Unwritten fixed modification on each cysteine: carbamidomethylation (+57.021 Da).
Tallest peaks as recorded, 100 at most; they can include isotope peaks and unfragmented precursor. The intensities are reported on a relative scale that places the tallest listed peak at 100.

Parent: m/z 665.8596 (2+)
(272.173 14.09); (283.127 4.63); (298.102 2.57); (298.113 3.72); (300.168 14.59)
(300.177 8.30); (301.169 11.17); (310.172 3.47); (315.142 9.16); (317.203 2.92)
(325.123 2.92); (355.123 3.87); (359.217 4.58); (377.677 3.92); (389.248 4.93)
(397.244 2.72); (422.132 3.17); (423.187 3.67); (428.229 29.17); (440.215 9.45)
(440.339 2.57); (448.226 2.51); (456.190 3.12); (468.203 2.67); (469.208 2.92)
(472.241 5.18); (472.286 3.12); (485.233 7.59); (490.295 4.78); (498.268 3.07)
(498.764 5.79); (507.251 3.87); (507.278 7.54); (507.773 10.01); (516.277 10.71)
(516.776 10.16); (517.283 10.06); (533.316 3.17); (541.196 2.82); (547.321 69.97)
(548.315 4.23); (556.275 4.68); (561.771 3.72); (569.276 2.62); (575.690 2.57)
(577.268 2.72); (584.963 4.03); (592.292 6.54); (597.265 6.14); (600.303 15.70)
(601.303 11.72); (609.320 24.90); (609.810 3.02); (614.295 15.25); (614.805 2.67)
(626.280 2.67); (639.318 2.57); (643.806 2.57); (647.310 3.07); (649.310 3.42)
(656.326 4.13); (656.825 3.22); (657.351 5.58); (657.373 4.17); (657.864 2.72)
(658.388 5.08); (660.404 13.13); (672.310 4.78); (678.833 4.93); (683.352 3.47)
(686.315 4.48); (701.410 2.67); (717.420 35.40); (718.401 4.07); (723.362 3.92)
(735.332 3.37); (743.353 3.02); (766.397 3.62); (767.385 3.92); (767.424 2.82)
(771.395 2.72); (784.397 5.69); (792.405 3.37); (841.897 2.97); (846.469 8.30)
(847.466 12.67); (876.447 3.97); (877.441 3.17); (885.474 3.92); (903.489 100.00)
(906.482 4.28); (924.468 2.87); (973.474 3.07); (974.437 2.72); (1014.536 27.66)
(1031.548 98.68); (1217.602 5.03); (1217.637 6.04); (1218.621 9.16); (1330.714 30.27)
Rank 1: IWQGEGLGTLTR, weak, 50%; or IWQGEGIGTLTR, weak, 50%
Fragment matches (first sequence): {"272.17": "a2+", "300.17": "b2+", "315.14": "internal WQ", "359.22": "y7++", "389.25": "y3+", "428.23": "b3+", "472.29": "y4-H2O+", "490.30": "y4+", "507.28": "y10-H2O++", "516.28": "y10++", "516.78": "y10++ 13C", "547.32": "y5+", "597.27": "b5-NH3+", "600.30": "y11-H2O++", "609.32": "y11++", "614.30": "b5+", "657.35": "precursor-NH3++", "660.40": "y6+", "717.42": "y7+", "766.40": "b7-H2O+", "784.40": "b7+", "846.47": "y8+", "885.47": "y9-H2O+", "903.49": "y9+", "924.47": "b9-H2O+", "1014.54": "y10-NH3+", "1031.55": "y10+", "1217.64": "y11+", "1330.71": "precursor+"}

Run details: The origin of the sample is Flavobacterium johnsoniae. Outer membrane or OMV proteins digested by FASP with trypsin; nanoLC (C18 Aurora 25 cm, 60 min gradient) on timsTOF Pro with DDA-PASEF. Sample details: medium: CYE medium. Proteolysis was carried out with trypsin. Acquisition was done on timsTOF Pro.